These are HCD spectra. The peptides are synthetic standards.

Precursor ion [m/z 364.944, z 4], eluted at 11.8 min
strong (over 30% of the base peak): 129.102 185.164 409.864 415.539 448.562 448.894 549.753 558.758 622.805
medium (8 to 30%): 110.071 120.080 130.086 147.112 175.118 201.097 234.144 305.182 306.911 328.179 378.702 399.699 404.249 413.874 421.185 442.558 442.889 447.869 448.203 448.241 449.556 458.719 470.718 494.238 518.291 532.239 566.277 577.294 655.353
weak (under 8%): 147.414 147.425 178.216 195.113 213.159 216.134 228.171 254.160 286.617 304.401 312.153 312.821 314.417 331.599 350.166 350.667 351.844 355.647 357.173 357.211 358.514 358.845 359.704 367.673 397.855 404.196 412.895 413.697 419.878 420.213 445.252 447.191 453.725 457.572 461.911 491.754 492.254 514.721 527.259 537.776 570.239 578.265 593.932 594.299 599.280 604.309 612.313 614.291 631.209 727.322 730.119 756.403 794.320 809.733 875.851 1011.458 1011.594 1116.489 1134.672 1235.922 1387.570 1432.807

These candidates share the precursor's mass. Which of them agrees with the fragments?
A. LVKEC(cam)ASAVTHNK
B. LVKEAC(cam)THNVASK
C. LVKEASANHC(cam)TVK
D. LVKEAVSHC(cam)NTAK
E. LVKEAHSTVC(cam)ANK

B, peptide LVKEAC(cam)THNVASK.

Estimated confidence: very high
Ions assigned:
y1 +K 147.11
y2 +S 234.14
y3 +A 305.18
y4 +V 404.25
y5 +N 518.29
y6 +H 655.35
y6^2 328.18
y7 +T 756.40
y7^2 378.70
y8^2 +C(cam) 458.72
y9^2 +A 494.24
y10^2 +E 558.76
y11^2 +K 622.81
y11^3 415.54
y12^3 +V 448.56
b2 +LV 213.16
b9^2 527.26
b9^3 351.84
b11^2 +VA 612.31
y1-18 129.10
y1-17 130.09
y2-18 216.13
y10-18^2 549.75
y11-17^2 614.29
a2 185.16
VK internal 228.17
VKE internal 357.21
immonium H 110.07
y12^3 iso1 448.89